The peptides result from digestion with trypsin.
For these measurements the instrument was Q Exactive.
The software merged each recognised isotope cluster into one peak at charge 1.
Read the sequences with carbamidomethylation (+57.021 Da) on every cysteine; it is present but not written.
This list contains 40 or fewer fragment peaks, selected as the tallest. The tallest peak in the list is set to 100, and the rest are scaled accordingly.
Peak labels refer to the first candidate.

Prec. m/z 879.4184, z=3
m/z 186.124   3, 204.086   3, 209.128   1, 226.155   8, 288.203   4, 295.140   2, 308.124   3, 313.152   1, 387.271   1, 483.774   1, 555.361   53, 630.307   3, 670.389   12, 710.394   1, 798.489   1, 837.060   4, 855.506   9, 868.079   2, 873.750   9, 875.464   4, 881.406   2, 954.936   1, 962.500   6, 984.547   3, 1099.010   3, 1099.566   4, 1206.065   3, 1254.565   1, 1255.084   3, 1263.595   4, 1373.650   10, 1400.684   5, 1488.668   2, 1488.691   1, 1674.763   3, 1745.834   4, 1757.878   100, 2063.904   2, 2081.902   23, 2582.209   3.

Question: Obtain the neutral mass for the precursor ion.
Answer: The calculation (m/z − 1.00728) × 3 returns 2635.233 Da.

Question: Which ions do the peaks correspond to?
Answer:
288.203,y2 +IR
387.271,y3 +V
555.361,y5 +PA
670.389,y6 +D
798.489,y7 +K
855.506,y8 +G
984.547,y9 +E
1099.566,y10 +D
630.307,y11(2+) +C
1373.650,y12 +N
1488.668,y13 +D
1674.763,y14 +W
881.406,y15(2+) +S
954.936,y16(2+) +F
1206.065,y21(2+)
1254.565,y22(2+) +P
226.155,b2 +KP
875.464,b8
962.500,b9 +S
1263.595,b11 +WD
2081.902,b18
483.774,y9-18(2+)
209.128,b2-17
710.394,b7-18
2063.904,b18-18
873.750,p-17(3+)
186.124,internal-GK
295.140,internal-PSQ-18
313.152,internal-PSQ

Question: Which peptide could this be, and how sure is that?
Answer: KPSQLSSFSWDNCDEGKDPAVIR
Confidence: 0.99